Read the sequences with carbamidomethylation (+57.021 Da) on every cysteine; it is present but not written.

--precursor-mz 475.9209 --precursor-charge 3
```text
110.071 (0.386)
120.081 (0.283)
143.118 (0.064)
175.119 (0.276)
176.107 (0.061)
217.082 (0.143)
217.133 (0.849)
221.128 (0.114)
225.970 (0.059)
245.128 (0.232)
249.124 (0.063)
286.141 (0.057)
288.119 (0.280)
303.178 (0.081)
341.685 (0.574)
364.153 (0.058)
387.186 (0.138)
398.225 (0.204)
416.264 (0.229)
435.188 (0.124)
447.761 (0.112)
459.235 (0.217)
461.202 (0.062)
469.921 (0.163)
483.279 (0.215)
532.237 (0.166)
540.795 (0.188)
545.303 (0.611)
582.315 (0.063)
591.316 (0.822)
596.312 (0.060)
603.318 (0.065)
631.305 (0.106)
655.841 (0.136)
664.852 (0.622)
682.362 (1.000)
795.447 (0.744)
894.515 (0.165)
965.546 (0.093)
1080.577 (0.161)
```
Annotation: 175.12 [y1 +R], 303.18 [y2 +Q], 416.26 [y3 +I], 545.30 [y4 +E], 682.36 [y5 +H], 341.69 [y5++], 795.45 [y6 +L], 398.23 [y6++], 894.52 [y7 +V], 447.76 [y7++], 965.55 [y8 +A], 483.28 [y8++], 1080.58 [y9 +D], 540.80 [y9++], 591.32 [y10++ +T], 664.85 [y11++ +F], 245.13 [b2 +PF], 461.20 [b4 +TD], 532.24 [b5 +A], 631.31 [b6 +V], 582.32 [y10-H2O++], 655.84 [y11-H2O++], 217.13 [a2], 469.92 [precursor-H2O+++], 217.08 [int(TD)], 221.13 [int(FT-CO)], 249.12 [int(FT)], 286.14 [int(DAV)], 288.12 [int(TDA)], 387.19 [int(TDAV)], 435.19 [int(FTDA)], 110.07 [imm. H], 120.08 [imm. F]
Likeliest peptide: PFTDAVLHEIQR 99%
Modified residues: none | Molecular formula: C64H100N18O19 | Theoretical neutral mass: 1424.7412 Da | Precursor mass error: -0.2 ppm | Bond coverage: 11 of 11 | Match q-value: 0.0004 | Measured neutral mass: 1424.741 Da | Peptide ends: one end was not made by the enzyme | Residues the ladder does not order: none

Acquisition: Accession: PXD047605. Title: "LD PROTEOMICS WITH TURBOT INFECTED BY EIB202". Taxon: Scophthalmus maximus. Conditions of this sample: material: liver lipid droplets; time: 48 hours post-injection; treatment: PBS injection (control). Digestion of the proteins employed trypsin. Spectra were acquired by HCD fragmentation; the instrument was Q Exactive HF.